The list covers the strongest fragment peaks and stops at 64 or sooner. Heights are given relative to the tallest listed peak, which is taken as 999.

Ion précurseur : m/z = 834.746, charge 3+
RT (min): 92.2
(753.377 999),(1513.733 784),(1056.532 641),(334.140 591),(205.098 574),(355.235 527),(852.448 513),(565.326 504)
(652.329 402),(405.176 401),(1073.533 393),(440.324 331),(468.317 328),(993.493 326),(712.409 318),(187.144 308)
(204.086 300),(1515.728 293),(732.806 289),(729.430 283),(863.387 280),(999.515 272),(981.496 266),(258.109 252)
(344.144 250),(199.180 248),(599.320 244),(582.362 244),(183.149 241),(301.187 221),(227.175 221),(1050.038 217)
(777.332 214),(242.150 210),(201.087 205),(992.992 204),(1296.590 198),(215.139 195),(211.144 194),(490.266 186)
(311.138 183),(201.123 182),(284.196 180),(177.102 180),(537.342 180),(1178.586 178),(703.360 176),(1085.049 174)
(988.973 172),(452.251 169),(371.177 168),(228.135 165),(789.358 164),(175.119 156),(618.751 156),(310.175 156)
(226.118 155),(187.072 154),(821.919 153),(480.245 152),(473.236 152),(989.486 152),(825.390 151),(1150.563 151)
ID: FGEALDDLKPSC(+57.02)LGFVTSPSAYK (99%)
Modified residues: carbamidomethylation on C12
Explained intensity: 40%
Bonds covered: 11 of 22
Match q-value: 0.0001
Precursor neutral mass: 2501.216 Da
Order taken from the database: F1-G2, D6-K9, P10-L13, S18-A21, Y22-K23
Annotation: 310.175 [y2]; 652.329 [y6]; 753.377 [y7]; 852.448 [y8]; 999.515 [y9]; 1056.532 [y10]; 1513.733 [y14]; 992.992 [y18++]; 1085.049 [y20++]; 205.098 [b2]; 334.140 [b3]; 405.176 [b4]; 989.486 [b9]; 981.496 [y9-H2O]; 177.102 [a2]; 258.109 [GEA internal]; 344.144 [LDD internal]; 993.493 [y18++ iso1]

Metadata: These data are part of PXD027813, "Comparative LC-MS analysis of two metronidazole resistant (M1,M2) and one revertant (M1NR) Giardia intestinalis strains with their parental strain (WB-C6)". The sample analysed here came from Giardia lamblia ATCC 50803. Sample details: material: trophozoite cells; medium: TYI-S-33; strain: WB-C6; genotype: parental, metronidazole sensitive. Proteolysis was carried out with trypsin. Instrument: Q Exactive Plus; fragmentation: HCD.